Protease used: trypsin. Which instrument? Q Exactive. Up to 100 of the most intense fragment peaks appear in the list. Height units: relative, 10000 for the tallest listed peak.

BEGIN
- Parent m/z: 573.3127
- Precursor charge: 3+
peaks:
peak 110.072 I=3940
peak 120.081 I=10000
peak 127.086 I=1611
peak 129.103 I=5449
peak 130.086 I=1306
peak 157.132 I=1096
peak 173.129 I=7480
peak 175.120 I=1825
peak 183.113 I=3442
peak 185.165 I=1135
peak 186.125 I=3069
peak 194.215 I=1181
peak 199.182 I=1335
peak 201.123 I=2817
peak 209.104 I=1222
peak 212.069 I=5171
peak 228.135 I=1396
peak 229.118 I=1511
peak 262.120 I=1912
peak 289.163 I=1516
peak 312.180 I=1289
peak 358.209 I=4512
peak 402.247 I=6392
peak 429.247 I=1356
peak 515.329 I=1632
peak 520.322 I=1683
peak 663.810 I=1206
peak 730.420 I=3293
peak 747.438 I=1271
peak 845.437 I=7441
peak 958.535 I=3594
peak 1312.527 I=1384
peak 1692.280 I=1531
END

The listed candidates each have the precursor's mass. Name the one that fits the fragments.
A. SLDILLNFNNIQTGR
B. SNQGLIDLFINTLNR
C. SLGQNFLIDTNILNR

SLGQNFLIDTNILNR, candidate C.

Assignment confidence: 0.99
Fragment ions: 175.120 [y1] | 289.163 [y2] | 402.247 [y3] | 515.329 [y4] | 730.420 [y6] | 845.437 [y7] | 958.535 [y8] | 201.123 [b2] | 183.113 [b2-H2O] | 173.129 [a2] | 228.135 [internal NI] | 229.118 [internal ID] | 262.120 [internal NF] | 120.081 [Imm-F]